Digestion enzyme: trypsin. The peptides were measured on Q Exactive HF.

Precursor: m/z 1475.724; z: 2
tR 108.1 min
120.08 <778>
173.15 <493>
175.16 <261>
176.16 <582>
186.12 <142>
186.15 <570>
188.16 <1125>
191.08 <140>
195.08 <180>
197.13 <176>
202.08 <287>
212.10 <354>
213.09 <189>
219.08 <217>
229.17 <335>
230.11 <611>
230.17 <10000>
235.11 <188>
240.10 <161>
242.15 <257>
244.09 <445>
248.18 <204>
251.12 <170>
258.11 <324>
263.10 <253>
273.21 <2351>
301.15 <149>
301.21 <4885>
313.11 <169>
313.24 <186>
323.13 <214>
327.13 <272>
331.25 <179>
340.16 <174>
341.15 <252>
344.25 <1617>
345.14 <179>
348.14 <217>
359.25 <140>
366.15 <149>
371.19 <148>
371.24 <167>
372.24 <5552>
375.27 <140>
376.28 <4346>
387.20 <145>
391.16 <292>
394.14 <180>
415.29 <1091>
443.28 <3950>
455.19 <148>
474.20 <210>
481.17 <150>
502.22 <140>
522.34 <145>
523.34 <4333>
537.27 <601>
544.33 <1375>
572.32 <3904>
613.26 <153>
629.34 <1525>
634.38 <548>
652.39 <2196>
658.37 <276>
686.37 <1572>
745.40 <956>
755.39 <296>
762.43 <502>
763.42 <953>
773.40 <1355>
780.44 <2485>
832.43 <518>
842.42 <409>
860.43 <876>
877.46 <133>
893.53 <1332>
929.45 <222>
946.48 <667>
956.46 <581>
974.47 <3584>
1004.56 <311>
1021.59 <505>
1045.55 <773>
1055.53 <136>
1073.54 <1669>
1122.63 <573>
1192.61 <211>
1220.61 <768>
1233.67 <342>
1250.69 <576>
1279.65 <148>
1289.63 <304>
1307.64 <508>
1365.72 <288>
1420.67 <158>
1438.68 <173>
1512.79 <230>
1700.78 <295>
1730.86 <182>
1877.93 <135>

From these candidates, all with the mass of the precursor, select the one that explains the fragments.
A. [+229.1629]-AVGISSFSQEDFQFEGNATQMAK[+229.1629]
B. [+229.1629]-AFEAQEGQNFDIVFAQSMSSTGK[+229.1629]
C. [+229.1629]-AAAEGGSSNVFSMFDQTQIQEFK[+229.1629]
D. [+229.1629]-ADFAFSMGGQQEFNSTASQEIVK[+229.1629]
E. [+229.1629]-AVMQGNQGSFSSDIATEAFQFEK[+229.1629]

Final answer: C, [+229.1629]-AAAEGGSSNVFSMFDQTQIQEFK[+229.1629]. Matched b and y ions: 2 for A, 3 for B, 26 for C, 2 for D and 4 for E.

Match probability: 99%
Peak labels:
376.28 y1
523.34 y2
652.39 y3
780.44 y4
893.53 y5
1021.59 y6
1122.63 y7
1250.69 y8
1365.72 y9
1512.79 y10
1730.86 y12
1877.93 y13
301.21 b1
372.24 b2
443.28 b3
572.32 b4
629.34 b5
686.37 b6
773.40 b7
860.43 b8
974.47 b9
1073.54 b10
1220.61 b11
1307.64 b12
1438.68 b13
1700.78 b15
359.25 y1-NH3
634.38 y3-H2O
762.43 y4-H2O
763.42 y4-NH3
1004.56 y6-NH3
1233.67 y8-NH3
755.39 b7-H2O
842.42 b8-H2O
956.46 b9-H2O
1055.53 b10-H2O
1289.63 b12-H2O
1420.67 b13-H2O
273.21 a1
344.25 a2
415.29 a3
544.33 a4
658.37 a6
745.40 a7
832.43 a8
946.48 a9
1045.55 a10
1192.61 a11
1279.65 a12
191.08 SM-CO internal
202.08 SN internal
212.10 QT-H2O internal
219.08 SM internal
230.11 QT internal
235.11 FS internal
240.10 QE-H2O internal
242.15 QI internal
244.09 DQ internal
258.11 QE internal
263.10 FD internal
301.15 SNV internal
327.13 DQT-H2O internal
345.14 DQT internal
348.14 FSM-H2O internal
366.15 FSM internal
371.19 IQE internal
391.16 FDQ internal
394.14 MFD internal
481.17 SMFD internal
120.08 imm F
230.17 whole tag